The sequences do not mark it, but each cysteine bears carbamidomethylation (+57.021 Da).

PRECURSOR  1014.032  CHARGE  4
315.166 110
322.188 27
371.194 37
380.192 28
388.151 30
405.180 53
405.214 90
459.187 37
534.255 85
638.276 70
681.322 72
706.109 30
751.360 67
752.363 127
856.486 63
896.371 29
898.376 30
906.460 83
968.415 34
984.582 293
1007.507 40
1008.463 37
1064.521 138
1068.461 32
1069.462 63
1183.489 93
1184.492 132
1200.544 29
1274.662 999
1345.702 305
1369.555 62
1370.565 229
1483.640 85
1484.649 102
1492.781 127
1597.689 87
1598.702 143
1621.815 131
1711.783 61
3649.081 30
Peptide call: (+42.01)-LTQFLEAAQQEFNLPVRYLQEFAPLGTGGGLYHFR, probability 60%
Measured neutral mass: 4052.099 Da
Assignments:
315.166 110 <unknown>
322.188 27 <y_2+>
371.194 37 <internal-LQE>
380.192 28 <unknown>
388.151 30 <unknown>
405.180 53 <internal-QEF>
405.214 90 <internal-YLQ>
459.187 37 <unknown>
534.255 85 <internal-YLQE>
638.276 70 <unknown>
681.322 72 <unknown>
706.109 30 <unknown>
751.360 67 <unknown>
752.363 127 <unknown>
856.486 63 <unknown>
896.371 29 <unknown>
898.376 30 <unknown>
906.460 83 <y_8+>
968.415 34 <unknown>
984.582 293 <unknown>
1007.507 40 <y_9+>
1008.463 37 <unknown>
1064.521 138 <y_10+>
1068.461 32 <unknown>
1069.462 63 <unknown>
1183.489 93 <unknown>
1184.492 132 <unknown>
1200.544 29 <unknown>
1274.662 999 <y_12+>
1345.702 305 <y_13+>
1369.555 62 <unknown>
1370.565 229 <unknown>
1483.640 85 <unknown>
1484.649 102 <unknown>
1492.781 127 <y_14+>
1597.689 87 <unknown>
1598.702 143 <unknown>
1621.815 131 <y_15+>
1711.783 61 <unknown>
3649.081 30 <unknown>

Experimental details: Taxonomy: Homo sapiens. Recorded for this sample: strain: primary adipose-derived stem cells; medium: StemPro E8 serum- and albumin-free medium; time: 24 h preconditioning; method: nanoUPLC C18 reversed phase, Q Exactive Plus, positive mode, label-free. Spectra were acquired by HCD fragmentation.